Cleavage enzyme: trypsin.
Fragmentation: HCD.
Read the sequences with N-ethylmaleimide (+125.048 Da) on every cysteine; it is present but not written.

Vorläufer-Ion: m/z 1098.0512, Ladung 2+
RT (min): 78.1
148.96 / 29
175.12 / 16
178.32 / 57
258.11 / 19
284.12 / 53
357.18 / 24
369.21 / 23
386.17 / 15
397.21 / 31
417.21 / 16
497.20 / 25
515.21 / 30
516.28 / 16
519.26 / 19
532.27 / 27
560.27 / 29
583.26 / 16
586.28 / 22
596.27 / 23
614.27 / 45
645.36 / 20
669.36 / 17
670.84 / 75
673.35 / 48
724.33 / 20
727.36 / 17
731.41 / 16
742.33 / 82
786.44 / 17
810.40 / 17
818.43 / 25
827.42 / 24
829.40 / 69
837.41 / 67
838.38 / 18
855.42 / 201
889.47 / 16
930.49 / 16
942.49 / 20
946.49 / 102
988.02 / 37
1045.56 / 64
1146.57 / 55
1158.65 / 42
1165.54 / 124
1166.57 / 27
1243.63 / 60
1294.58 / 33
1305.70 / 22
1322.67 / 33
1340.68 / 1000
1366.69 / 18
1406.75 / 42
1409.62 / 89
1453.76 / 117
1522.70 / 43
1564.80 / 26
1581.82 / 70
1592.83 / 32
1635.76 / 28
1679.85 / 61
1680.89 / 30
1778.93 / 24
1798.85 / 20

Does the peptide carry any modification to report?
No modification to report.

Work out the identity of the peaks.
m/z 175.12: y1
m/z 258.11: b3
m/z 357.18: EVQ internal
m/z 386.17: b5
m/z 497.20: b6-H2O
m/z 515.21: b6
m/z 532.27: y4
m/z 586.28: a7
m/z 596.27: b7-H2O
m/z 614.27: b7
m/z 670.84: y12²⁺
m/z 724.33: b8-H2O
m/z 742.33: b8
m/z 827.42: a9
m/z 829.40: y7
m/z 837.41: b9-H2O
m/z 838.38: b9-NH3
m/z 855.42: b9
m/z 942.49: y8
m/z 1146.57: y10
m/z 1243.63: y11
m/z 1322.67: y12-H2O
m/z 1340.68: y12
m/z 1366.69: b14
m/z 1453.76: y13
m/z 1564.80: y14-NH3
m/z 1581.82: y14
m/z 1680.89: y15

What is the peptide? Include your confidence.
AGEGAEVQLPPGFLPAEEVER [very high]

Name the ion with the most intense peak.
m/z 1340.68 is assigned as y12, that is, the last 12 residues (PPGFLPAEEVER), charge 1+.

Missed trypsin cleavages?
Missed cleavages: none.

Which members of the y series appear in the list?
y1, y4, y7, y8, y10, y11, y12, y13, y14 and y15.

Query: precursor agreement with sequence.
The computed m/z is 1098.0526; the error is therefore -1.3 ppm.